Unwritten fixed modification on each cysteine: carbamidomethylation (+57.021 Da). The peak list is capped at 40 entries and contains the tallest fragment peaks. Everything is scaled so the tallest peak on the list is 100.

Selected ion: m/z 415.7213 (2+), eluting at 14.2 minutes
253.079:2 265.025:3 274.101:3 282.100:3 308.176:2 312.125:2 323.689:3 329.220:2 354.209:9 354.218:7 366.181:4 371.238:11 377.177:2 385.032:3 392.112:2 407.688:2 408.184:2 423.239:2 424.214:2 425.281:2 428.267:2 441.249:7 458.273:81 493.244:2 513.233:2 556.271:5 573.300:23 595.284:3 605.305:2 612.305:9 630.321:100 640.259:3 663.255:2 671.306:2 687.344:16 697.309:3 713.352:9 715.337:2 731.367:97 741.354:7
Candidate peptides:
- VTGDSPVR	confident, 99%
Elemental formula: C34H59N11O13; Calculated monoisotopic mass: 829.4294 Da; Backbone bonds with an ion: 5 of 7; Protein: DNA gyrase subunit B (gyrB, B8GXQ0); Protein positions: 161-168; Species: Caulobacter vibrioides; Neutral mass: 829.428 Da; Order not fixed by the main ion series: P6-R8
Ion assignments:
371.238: y3
458.273: y4
573.300: y5
630.321: y6
731.367: y7
366.181: y7^2
354.218: y3-NH3
441.249: y4-NH3
556.271: y5-NH3
612.305: y6-H2O
713.352: y7-H2O
274.101: int(TGD)

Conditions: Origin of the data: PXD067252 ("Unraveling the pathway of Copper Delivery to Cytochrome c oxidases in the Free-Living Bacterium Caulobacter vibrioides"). Organism(s): Caulobacter vibrioides NA1000. Experimental condition: strain: NA1000; material: whole cells. The peptides result from digestion with trypsin. Note that the instrument was timsTOF Pro.